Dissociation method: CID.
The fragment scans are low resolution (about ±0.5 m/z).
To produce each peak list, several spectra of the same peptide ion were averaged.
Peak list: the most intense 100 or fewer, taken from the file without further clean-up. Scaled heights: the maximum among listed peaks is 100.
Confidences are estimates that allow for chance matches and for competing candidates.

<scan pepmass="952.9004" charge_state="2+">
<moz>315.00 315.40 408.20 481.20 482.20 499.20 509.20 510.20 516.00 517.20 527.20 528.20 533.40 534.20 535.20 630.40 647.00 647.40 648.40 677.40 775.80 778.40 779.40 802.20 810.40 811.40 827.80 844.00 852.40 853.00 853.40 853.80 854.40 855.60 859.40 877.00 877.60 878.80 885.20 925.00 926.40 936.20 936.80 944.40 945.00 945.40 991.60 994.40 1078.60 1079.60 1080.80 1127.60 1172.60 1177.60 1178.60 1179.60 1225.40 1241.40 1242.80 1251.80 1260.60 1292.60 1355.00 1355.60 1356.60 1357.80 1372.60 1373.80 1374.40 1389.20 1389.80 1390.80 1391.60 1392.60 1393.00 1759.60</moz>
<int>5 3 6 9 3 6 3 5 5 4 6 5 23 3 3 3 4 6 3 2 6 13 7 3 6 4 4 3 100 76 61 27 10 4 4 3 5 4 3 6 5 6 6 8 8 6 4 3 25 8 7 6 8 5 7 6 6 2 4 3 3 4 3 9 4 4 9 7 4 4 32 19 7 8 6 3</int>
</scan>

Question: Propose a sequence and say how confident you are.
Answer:
1. SNPGC(+57.02)PDVSNVMNPC(+57.02)EK (prob. 99%)

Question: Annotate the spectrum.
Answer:
* 499.20 = b5-NH3+
* 533.40 = y4+
* 630.40 = y5-NH3+
* 647.00 = y11++
* 647.40 = y5+
* 648.40 = y5+ M+1
* 778.40 = y6+
* 779.40 = y6+ M+1
* 810.40 = b8-NH3+
* 811.40 = b8-NH3+ M+1
* 852.40 = y15++
* 859.40 = y7-H2O+
* 877.60 = y7+
* 991.60 = y8+
* 1078.60 = y9+
* 1079.60 = y9+ M+1
* 1127.60 = b11+
* 1177.60 = y10+
* 1292.60 = y11+
* 1355.60 = b13-NH3+
* 1356.60 = b13-NH3+ M+1
* 1372.60 = b13+
* 1389.80 = y12+
* 1390.80 = y12+ M+1

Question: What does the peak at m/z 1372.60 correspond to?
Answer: mz=1372.60; ion=b13+; description=the first 13 residues (SNPGCPDVSNVMN), charge 1+

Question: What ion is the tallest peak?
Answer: m/z: 852.40 | Ion: y15++ | Description: the last 15 residues (PGCPDVSNVMNPCEK), charge 2+

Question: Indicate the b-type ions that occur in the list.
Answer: b11 and b13.